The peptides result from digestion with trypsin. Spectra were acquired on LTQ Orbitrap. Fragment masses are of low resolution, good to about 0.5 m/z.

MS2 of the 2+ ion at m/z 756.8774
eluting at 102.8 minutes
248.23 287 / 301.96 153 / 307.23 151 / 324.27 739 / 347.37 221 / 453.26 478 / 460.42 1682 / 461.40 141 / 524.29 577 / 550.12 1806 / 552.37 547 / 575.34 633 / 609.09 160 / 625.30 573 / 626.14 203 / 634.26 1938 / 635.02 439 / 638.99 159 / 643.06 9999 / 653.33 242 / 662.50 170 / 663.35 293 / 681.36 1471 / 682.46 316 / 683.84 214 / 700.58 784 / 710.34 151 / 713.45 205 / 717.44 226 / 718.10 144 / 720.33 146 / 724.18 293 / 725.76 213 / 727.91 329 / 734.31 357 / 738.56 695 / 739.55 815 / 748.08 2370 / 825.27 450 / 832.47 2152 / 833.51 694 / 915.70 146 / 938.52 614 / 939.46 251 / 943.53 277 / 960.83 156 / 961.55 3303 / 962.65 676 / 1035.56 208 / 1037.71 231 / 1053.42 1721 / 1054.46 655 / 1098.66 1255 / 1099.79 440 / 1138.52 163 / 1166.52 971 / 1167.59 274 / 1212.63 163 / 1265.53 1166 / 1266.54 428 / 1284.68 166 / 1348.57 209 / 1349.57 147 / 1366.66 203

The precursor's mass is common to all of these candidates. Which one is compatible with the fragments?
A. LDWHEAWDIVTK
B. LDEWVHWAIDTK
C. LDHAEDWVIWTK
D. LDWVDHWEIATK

A
The counts of b and y ions that match are 19 for A, 9 for B, 9 for C and 9 for D.

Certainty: 99%
Fragment matches: 248.23 = y2, 347.37 = y3, 460.42 = y4, 575.34 = y5, 832.47 = y7, 961.55 = y8, 1098.66 = y9, 550.12 = y9^2, 643.06 = y10^2, 700.58 = y11^2, 552.37 = b4, 681.36 = b5, 938.52 = b7, 1053.42 = b8, 1166.52 = b9, 1265.53 = b10, 1366.66 = b11, 943.53 = y8-H2O, 663.35 = b5-H2O, 734.31 = b6-H2O, 1035.56 = b8-H2O, 1348.57 = b11-H2O, 524.29 = a4, 653.33 = a5, 748.08 = precursor-H2O^2, 461.40 = y4 M+1, 682.46 = b5 M+1, 833.51 = y7 M+1, 939.46 = b7 M+1, 962.65 = y8 M+1, 1054.46 = b8 M+1, 1099.79 = y9 M+1, 1167.59 = b9 M+1, 1349.57 = b11-H2O M+1